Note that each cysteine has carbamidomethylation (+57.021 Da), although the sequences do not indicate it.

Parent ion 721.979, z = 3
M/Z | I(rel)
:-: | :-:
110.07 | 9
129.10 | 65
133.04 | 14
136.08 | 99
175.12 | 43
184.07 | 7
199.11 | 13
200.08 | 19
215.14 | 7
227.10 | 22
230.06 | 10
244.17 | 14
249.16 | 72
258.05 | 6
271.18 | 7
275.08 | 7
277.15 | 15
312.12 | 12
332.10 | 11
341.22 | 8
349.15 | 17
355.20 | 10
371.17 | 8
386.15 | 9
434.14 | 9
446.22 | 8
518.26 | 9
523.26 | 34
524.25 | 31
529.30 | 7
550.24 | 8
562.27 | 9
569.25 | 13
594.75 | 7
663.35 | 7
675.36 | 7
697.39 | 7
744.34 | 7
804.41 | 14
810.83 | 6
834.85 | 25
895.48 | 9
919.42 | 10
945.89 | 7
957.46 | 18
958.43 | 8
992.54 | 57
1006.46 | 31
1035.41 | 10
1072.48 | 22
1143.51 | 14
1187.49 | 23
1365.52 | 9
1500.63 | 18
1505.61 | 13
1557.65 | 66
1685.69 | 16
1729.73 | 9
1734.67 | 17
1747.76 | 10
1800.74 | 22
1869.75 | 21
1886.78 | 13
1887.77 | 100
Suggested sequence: YLSN(deam)QGPTDDDRYDYGQR, probability 80% or YLSNQ(deam)GPTDDDRYDYGQR, probability 5% or something unlisted, probability 15%
The doubt is over which residue is modified.
Source protein: Collagen alpha-1(IV) chain (LOC408552, A0A7M7R5C5)
Protein positions: 76-93
Organism: Apis mellifera
Precursor neutral mass: 2162.915 Da
Labelled peaks (first sequence):
175.12,y1
523.26,y4
957.46,y7
1072.48,y8
1187.49,y9
1500.63,y12
1557.65,y13
1685.69,y14
1800.74,y15
1887.77,y16
277.15,b2
834.85,y14-17^2+
1869.75,y16-18
249.16,a2
199.11,PT internal
349.15,YGQ internal
136.08,imm. Y

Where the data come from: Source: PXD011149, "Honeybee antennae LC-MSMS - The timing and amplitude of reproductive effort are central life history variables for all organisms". The sample material stems from Apis mellifera. The protein sample was treated with trypsin for digestion. The measurements were made on Q Exactive.